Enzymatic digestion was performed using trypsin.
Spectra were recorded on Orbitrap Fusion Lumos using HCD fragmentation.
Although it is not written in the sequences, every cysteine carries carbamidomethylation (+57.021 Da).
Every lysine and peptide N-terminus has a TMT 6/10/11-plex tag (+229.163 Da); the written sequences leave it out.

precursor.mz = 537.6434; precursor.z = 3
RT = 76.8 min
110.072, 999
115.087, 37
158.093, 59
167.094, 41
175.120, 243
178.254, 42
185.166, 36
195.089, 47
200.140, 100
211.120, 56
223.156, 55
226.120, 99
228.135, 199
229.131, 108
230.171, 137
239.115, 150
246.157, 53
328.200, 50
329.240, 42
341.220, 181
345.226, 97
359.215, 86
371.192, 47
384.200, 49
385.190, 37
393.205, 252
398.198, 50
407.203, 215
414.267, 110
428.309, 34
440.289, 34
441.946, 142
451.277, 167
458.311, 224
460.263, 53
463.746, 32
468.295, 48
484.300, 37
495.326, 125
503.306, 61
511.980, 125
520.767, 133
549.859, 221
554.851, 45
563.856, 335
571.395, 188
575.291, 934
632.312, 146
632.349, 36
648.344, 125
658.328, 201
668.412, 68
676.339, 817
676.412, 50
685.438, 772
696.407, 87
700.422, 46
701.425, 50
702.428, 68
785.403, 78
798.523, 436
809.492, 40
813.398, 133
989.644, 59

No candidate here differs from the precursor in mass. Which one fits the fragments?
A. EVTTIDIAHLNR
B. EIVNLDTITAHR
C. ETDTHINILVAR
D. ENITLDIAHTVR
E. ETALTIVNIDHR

Choice C, ETDTHINILVAR. b and y ions that find a matching peak: 2 for A, 2 for B, 16 for C, 3 for D and 3 for E.

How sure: confident
Peak assignments: imm(H) = 110.072 | y1-NH3 = 158.093 | y1 = 175.120 | int(IN-CO) = 200.140 | int(TH-CO) = 211.120 | int(IN) = 228.135 | y2-NH3 = 229.131 | intact tag = 230.171 | int(TH) = 239.115 | y2 = 246.157 | y3-NH3 = 328.200 | int(INI) = 341.220 | y3 = 345.226 | b1 = 359.215 | b5-H2O++ = 398.198 | b5++ = 407.203 | int(NILV) = 440.289 | y4 = 458.311 | b2 = 460.263 | b6++ = 463.746 | y8++ = 468.295 | b7++ = 520.767 | y5 = 571.395 | b3 = 575.291 | a4 = 648.344 | b4-H2O = 658.328 | y6-NH3 = 668.412 | b4 = 676.339 | y6 = 685.438 | a5 = 785.403 | y7 = 798.523 | b5 = 813.398